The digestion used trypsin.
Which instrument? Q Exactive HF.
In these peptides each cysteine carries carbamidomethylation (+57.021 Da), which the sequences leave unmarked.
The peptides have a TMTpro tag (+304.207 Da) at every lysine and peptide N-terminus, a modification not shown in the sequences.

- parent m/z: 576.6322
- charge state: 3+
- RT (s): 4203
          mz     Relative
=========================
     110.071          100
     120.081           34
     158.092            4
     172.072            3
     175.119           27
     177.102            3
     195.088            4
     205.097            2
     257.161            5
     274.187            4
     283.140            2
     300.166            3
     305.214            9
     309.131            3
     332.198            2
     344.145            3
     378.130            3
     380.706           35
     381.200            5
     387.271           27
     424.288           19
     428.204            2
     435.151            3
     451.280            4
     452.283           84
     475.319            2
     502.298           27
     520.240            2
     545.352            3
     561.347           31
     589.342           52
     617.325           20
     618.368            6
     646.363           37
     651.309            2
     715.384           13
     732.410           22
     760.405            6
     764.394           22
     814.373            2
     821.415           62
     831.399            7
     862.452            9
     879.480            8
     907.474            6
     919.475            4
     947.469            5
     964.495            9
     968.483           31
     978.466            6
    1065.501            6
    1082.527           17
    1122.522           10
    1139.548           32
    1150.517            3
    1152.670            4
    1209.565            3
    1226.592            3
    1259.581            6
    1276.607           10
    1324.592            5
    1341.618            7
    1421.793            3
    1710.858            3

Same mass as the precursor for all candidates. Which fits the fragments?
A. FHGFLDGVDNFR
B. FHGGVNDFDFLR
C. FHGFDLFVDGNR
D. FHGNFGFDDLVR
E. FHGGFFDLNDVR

D

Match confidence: 0.99
What each peak is: 175.119 = y1, 274.187 = y2, 387.271 = y3, 502.298 = y4, 617.325 = y5, 764.394 = y6, 821.415 = y7, 968.483 = y8, 1082.527 = y9, 1139.548 = y10, 1276.607 = y11, 452.283 = b1, 589.342 = b2, 646.363 = b3, 760.405 = b4, 380.706 = b4 2+, 907.474 = b5, 964.495 = b6, 1226.592 = b8, 1341.618 = b9, 158.092 = y1-NH3, 257.161 = y2-NH3, 1065.501 = y9-NH3, 1122.522 = y10-NH3, 1259.581 = y11-NH3, 947.469 = b6-NH3, 1209.565 = b8-NH3, 1324.592 = b9-NH3, 424.288 = a1, 561.347 = a2, 618.368 = a3, 732.410 = a4, 879.480 = a5, 172.072 = int GN, 177.102 = int FG-CO, 195.088 = int HG, 205.097 = int FG, 309.131 = int HGN, 344.145 = int DDL, 378.130 = int FDD, 435.151 = int GFDD, 110.071 = imm H, 120.081 = imm F, 305.214 = intact tag